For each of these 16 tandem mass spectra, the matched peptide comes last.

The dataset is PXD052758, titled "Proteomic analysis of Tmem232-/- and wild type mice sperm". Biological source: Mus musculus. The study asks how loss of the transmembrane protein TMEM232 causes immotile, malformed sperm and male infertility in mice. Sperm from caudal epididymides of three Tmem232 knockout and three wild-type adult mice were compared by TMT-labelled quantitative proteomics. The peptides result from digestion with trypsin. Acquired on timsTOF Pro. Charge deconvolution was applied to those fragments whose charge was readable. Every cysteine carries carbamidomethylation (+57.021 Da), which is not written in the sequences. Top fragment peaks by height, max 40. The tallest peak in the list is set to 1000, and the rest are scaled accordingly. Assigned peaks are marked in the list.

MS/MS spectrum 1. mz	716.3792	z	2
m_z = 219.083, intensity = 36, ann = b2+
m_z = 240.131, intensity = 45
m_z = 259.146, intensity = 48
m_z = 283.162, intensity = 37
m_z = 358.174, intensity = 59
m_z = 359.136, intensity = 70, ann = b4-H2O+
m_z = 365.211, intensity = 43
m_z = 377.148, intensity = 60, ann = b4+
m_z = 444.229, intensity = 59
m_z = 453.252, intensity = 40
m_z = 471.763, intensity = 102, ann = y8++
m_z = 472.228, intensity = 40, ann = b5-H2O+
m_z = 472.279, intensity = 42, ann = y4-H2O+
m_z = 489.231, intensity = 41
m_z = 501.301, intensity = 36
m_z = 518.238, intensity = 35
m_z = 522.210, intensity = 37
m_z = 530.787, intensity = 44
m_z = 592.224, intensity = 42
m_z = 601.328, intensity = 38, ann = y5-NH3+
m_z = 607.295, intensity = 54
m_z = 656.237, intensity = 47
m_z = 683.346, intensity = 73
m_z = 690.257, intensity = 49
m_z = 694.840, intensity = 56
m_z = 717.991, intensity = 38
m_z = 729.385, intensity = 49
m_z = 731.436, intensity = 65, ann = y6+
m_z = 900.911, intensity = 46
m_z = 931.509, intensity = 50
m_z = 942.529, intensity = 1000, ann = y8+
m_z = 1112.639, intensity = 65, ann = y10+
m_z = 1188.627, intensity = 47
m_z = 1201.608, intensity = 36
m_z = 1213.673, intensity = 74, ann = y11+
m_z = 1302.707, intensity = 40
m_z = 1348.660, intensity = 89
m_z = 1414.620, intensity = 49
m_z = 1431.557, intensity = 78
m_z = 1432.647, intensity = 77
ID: SMTGIPNLQETLK [0.90]

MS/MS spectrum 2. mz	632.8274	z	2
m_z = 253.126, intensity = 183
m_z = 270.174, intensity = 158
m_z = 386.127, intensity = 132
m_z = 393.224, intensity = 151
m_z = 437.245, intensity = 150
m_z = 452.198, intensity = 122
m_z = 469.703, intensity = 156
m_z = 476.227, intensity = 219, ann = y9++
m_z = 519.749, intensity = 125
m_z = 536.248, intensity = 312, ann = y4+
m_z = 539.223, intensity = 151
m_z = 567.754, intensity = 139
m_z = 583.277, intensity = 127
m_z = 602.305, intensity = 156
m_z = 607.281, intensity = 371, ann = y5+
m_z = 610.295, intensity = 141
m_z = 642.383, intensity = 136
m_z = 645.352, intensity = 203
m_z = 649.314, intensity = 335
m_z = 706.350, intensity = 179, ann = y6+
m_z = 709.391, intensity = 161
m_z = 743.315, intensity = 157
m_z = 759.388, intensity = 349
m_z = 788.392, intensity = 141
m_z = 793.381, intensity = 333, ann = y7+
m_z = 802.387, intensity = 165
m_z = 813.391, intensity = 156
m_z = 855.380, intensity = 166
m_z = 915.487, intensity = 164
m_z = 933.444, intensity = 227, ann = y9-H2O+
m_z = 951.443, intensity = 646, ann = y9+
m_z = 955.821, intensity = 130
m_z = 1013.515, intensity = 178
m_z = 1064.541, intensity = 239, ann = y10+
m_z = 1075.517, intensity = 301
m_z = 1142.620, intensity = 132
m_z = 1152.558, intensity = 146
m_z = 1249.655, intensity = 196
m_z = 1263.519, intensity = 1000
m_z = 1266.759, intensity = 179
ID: SILSASVAQTCK [0.99]

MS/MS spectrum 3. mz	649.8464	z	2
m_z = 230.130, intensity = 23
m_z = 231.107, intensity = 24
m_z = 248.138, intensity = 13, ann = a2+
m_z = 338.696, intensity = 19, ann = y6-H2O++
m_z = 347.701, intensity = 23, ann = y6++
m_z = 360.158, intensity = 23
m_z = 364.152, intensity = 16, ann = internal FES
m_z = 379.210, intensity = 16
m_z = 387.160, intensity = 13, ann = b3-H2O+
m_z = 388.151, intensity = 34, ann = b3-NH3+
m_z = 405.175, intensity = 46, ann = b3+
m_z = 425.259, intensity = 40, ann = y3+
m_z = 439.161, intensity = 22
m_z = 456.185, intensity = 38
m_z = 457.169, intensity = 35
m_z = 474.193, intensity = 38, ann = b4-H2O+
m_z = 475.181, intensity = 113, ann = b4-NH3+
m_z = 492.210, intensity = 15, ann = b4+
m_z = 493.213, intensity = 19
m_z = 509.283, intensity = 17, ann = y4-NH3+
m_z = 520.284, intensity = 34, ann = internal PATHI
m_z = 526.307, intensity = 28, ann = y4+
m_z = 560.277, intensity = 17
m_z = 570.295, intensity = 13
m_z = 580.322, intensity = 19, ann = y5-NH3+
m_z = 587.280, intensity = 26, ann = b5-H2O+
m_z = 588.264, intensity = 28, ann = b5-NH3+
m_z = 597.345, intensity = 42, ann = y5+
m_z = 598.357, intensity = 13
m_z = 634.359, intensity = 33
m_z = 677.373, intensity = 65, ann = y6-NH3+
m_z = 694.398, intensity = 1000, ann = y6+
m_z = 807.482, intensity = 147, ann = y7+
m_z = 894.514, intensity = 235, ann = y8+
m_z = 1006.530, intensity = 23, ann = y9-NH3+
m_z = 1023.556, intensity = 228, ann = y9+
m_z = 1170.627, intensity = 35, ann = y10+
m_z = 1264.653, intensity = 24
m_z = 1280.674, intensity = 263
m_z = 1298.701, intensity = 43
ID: QFESLPATHIR [0.99]

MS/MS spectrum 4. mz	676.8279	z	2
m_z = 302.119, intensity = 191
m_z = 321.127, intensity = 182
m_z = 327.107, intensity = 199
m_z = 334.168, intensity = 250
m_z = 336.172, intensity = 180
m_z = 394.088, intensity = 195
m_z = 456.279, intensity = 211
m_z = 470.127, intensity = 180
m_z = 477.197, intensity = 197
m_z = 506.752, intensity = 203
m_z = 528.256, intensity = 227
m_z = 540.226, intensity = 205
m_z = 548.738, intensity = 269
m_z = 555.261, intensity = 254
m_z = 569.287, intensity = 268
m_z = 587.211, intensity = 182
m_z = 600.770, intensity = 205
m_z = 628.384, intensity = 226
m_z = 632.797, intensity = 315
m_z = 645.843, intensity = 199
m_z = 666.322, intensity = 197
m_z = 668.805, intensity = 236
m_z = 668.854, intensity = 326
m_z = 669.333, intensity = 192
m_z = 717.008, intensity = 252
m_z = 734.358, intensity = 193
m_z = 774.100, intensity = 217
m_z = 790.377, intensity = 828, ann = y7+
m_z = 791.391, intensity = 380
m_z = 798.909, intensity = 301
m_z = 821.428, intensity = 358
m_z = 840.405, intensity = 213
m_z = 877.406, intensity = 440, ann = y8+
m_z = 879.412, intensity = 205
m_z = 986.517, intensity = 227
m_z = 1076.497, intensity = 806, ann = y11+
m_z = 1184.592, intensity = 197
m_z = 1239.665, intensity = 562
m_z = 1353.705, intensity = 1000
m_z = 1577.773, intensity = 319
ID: YIGAASPGEICSK [0.90]

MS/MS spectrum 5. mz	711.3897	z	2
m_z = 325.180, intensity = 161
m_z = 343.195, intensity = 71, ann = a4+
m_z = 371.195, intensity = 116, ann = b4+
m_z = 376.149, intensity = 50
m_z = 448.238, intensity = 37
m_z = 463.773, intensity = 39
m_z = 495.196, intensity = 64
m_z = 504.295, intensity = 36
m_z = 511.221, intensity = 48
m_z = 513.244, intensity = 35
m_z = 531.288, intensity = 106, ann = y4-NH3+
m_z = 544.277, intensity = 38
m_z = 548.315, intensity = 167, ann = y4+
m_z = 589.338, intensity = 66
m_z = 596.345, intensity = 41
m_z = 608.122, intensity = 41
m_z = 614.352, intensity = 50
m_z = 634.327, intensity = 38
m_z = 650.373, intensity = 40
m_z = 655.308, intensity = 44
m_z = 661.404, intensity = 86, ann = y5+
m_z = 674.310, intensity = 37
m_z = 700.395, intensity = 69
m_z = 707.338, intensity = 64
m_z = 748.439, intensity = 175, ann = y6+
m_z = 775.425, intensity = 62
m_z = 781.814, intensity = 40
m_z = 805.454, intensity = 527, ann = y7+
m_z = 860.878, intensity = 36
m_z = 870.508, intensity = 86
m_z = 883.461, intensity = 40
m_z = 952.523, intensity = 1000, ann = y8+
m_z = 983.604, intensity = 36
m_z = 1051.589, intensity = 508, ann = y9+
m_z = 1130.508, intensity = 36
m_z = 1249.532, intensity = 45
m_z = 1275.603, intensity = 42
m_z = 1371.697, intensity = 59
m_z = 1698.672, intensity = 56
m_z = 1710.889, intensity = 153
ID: EAGIVFGSLPIYR [0.99]

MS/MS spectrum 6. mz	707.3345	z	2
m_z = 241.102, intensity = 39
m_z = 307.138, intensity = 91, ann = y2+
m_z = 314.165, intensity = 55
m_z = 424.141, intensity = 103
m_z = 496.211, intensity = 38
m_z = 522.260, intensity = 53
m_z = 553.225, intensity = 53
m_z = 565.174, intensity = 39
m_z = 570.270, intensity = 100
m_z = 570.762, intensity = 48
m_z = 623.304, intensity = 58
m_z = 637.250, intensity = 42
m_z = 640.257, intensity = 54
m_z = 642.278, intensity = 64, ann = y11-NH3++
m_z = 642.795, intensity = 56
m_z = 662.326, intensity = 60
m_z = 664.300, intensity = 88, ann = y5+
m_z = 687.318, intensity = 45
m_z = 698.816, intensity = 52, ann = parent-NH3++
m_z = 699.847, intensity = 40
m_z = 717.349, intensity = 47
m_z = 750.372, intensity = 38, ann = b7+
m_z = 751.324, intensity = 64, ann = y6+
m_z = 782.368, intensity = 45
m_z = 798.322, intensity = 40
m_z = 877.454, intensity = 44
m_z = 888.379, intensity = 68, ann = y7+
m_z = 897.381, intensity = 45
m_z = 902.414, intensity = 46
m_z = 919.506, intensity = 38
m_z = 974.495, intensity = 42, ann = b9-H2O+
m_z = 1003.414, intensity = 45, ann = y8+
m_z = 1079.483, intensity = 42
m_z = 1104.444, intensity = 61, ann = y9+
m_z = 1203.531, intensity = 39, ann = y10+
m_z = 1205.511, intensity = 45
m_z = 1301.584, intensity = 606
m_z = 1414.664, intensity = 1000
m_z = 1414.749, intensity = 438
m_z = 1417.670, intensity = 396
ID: LPVTDHSLEDCK [0.90]

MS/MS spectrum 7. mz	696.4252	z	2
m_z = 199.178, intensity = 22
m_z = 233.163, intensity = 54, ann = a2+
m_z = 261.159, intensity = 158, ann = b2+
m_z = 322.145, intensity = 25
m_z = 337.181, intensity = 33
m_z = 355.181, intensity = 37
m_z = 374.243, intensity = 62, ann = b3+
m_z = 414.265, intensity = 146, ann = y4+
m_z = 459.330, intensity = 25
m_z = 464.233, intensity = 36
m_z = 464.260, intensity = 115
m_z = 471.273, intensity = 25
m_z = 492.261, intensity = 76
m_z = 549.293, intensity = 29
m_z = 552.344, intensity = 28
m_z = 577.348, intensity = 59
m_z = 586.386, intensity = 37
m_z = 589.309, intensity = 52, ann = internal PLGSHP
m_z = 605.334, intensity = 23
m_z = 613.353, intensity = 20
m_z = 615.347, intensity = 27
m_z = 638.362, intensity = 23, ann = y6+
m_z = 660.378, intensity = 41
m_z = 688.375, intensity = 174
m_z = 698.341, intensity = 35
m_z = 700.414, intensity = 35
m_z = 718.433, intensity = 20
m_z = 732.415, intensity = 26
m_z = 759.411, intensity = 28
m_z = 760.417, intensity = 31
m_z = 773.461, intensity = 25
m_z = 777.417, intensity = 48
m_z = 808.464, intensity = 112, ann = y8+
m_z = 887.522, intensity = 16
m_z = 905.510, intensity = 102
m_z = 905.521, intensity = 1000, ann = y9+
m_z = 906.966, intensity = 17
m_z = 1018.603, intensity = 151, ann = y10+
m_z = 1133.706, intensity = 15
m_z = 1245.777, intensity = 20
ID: FLIIPLGSHPVAK [0.99]

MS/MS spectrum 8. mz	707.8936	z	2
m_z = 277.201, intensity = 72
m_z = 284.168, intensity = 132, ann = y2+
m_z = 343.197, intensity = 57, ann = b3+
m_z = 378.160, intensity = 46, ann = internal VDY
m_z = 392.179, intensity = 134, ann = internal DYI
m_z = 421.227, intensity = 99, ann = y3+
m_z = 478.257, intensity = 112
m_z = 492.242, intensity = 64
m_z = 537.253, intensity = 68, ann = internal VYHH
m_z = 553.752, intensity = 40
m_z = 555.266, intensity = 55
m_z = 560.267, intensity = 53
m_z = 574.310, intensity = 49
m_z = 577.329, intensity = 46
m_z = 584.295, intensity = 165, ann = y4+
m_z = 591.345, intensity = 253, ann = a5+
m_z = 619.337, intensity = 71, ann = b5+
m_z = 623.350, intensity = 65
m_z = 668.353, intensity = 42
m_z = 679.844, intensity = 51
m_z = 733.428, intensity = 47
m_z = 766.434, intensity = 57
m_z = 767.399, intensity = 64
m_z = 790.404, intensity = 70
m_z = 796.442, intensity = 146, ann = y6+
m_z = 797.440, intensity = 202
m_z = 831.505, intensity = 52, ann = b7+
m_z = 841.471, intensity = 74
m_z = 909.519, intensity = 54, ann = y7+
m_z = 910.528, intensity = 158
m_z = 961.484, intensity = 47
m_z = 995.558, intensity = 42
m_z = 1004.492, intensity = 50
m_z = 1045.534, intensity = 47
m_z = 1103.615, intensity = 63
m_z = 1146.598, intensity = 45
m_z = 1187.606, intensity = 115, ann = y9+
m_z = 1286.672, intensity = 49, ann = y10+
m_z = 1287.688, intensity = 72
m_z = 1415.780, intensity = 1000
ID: KVDYILVYHHK [0.99]

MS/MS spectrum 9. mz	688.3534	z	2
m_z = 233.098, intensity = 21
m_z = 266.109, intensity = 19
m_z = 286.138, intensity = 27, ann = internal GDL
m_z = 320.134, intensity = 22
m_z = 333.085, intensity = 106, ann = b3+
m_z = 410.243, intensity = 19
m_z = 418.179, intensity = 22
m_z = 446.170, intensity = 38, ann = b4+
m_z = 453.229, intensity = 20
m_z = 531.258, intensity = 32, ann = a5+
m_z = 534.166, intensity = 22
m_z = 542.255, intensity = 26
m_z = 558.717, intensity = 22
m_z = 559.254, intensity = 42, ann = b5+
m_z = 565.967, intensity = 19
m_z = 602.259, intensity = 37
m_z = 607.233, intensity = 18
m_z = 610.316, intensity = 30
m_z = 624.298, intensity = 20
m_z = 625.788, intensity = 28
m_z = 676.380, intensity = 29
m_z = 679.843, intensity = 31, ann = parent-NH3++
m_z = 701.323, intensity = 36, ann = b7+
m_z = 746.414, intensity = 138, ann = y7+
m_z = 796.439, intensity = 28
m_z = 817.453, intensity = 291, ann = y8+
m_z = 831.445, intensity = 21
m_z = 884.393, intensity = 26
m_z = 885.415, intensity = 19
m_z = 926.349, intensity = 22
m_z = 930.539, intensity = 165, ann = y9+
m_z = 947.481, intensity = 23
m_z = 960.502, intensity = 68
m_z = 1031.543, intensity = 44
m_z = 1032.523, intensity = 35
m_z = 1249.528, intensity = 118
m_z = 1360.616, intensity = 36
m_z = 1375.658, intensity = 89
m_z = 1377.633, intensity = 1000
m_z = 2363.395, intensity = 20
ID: CGDLLAASQVVSR [0.90]

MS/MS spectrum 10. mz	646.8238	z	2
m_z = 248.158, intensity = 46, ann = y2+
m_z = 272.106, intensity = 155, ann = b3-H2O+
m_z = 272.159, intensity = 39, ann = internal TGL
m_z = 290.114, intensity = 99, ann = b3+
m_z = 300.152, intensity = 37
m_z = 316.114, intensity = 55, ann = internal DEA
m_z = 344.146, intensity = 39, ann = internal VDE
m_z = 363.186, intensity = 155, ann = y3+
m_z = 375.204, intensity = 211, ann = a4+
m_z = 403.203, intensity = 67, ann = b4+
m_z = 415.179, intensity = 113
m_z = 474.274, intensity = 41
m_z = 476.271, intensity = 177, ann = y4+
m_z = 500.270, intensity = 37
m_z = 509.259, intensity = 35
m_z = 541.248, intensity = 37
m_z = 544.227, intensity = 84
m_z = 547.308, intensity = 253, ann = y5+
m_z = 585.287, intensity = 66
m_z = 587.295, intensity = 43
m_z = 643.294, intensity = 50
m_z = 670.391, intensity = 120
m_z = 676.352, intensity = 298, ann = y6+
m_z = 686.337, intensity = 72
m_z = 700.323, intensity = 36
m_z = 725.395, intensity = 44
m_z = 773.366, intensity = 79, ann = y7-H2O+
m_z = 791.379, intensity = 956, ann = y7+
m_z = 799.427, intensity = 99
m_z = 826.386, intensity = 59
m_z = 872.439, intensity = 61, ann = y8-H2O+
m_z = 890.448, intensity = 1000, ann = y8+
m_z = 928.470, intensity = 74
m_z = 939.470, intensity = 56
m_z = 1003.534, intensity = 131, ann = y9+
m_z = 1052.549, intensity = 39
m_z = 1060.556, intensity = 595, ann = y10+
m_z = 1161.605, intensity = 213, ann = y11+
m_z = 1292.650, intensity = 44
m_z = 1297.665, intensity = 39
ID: MTGLVDEAIDTK [0.99]

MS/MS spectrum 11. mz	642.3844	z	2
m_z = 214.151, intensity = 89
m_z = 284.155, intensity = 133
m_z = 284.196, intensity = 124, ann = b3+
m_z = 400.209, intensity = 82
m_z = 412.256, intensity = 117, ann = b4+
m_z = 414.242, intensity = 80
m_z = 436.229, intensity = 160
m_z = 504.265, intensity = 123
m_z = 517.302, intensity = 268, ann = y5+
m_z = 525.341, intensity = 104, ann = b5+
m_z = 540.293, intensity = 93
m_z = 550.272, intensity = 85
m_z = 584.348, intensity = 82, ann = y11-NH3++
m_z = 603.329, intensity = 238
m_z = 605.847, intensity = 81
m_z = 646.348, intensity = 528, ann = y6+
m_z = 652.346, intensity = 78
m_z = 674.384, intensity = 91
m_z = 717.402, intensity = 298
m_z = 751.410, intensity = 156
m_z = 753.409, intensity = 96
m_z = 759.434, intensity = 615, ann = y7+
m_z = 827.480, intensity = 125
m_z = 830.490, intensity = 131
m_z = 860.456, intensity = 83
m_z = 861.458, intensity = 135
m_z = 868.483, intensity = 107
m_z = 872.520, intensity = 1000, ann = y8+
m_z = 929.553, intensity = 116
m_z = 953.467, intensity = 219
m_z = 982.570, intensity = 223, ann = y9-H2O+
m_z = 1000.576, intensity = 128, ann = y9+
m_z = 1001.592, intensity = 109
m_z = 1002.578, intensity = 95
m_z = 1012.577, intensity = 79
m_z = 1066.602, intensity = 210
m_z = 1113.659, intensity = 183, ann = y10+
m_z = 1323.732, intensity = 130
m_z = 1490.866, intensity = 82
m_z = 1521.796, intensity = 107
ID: VALQLLETAVAR [0.99]

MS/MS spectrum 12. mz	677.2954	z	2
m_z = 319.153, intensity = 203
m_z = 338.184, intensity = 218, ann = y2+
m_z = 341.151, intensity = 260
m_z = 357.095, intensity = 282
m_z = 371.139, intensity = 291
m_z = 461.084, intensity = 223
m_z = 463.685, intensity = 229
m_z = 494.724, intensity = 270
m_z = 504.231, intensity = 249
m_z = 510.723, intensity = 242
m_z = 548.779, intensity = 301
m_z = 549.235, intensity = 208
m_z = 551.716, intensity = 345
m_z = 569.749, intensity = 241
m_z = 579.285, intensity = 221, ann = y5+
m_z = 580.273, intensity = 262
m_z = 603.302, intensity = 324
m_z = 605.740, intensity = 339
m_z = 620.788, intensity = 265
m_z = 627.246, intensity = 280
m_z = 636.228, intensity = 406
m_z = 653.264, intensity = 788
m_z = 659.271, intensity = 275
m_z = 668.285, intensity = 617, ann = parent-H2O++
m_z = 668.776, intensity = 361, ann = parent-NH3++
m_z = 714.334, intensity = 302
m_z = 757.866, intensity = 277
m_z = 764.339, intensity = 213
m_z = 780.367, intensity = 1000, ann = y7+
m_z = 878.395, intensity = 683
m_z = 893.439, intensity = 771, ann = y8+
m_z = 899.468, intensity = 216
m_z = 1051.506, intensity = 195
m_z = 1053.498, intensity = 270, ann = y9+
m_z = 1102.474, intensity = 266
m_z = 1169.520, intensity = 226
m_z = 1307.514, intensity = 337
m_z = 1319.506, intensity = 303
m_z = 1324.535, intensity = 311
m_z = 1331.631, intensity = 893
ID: NADCINSPGSYR [0.90]

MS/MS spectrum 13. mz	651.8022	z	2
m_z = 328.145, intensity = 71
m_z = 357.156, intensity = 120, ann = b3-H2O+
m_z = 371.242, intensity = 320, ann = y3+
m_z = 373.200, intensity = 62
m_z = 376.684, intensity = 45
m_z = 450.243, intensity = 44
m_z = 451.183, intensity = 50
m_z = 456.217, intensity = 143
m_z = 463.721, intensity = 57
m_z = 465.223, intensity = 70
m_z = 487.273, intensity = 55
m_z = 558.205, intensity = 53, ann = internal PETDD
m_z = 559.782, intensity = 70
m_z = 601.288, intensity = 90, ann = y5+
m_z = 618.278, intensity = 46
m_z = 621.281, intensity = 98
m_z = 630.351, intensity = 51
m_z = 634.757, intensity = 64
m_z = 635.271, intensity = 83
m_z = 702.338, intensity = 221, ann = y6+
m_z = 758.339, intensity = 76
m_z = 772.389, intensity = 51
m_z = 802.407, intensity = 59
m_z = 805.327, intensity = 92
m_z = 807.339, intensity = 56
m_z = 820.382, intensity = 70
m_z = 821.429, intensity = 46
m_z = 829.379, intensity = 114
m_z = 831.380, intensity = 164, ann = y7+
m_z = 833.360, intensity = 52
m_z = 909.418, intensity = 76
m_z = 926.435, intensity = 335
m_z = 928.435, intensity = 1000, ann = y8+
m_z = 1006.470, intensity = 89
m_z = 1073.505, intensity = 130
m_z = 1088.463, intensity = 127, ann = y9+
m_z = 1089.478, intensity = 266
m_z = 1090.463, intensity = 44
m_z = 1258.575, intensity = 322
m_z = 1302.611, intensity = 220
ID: LTCPETDDPVR [0.99]

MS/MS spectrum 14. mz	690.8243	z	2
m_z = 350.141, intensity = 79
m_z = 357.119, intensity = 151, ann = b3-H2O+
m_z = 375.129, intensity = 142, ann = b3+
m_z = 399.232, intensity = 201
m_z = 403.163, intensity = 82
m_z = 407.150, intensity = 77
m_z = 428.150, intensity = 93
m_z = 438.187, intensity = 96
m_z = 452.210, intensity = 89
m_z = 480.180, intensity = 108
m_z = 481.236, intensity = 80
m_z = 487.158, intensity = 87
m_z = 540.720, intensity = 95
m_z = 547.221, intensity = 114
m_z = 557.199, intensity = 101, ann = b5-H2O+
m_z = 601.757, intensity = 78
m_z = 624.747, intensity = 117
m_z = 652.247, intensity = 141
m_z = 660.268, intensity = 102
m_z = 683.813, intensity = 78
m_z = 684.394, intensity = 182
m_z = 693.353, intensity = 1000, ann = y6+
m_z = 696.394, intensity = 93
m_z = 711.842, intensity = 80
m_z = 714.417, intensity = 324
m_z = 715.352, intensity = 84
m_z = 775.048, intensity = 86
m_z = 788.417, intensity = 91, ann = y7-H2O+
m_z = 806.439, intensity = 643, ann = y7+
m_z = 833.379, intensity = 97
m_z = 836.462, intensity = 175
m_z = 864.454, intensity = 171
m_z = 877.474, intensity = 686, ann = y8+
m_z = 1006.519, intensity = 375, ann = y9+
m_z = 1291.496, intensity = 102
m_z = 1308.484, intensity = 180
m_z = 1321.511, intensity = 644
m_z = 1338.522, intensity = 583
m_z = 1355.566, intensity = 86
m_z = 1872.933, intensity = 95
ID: ENMEAISSWVSK [0.90]

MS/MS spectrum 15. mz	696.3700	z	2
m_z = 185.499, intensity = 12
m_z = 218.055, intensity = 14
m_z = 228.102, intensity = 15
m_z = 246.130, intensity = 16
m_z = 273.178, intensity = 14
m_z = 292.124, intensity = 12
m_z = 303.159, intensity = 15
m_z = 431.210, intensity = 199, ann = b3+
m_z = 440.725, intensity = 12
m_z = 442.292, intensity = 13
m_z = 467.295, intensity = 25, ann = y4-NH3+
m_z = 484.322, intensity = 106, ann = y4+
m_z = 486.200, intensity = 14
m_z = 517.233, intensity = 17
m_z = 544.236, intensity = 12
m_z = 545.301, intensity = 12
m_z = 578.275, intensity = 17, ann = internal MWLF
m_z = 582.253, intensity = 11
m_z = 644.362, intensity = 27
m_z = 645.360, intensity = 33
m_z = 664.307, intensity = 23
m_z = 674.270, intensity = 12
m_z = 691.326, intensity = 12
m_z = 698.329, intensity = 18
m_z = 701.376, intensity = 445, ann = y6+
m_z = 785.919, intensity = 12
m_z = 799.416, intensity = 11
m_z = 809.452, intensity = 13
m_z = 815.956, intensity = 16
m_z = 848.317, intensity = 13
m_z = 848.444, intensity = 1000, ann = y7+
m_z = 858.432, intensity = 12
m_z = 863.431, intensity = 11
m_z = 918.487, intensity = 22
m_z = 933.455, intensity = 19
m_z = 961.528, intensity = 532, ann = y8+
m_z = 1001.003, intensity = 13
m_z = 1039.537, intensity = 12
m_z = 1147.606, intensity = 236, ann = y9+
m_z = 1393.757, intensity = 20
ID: LMWLFGCPLVR [0.99]

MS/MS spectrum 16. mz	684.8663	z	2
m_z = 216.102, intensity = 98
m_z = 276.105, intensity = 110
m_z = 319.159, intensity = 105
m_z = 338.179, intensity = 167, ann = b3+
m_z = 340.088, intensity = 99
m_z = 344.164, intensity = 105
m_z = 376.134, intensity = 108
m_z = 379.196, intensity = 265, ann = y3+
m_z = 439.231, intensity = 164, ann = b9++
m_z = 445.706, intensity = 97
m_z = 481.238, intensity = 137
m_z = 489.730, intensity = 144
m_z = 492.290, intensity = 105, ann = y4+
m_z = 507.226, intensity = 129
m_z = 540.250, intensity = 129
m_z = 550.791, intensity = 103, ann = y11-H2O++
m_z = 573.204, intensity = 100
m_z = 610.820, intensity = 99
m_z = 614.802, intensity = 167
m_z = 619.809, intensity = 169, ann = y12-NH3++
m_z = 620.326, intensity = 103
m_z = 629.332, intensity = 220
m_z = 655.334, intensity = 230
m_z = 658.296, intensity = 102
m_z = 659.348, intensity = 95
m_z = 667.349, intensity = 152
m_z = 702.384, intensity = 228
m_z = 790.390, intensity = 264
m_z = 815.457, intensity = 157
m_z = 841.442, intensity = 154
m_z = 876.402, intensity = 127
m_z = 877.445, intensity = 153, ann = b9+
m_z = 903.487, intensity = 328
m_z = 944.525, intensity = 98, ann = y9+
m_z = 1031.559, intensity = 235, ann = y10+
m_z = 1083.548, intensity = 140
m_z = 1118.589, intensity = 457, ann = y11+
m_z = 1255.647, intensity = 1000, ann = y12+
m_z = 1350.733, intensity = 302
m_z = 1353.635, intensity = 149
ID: IHSSGGPLQITMK [0.99]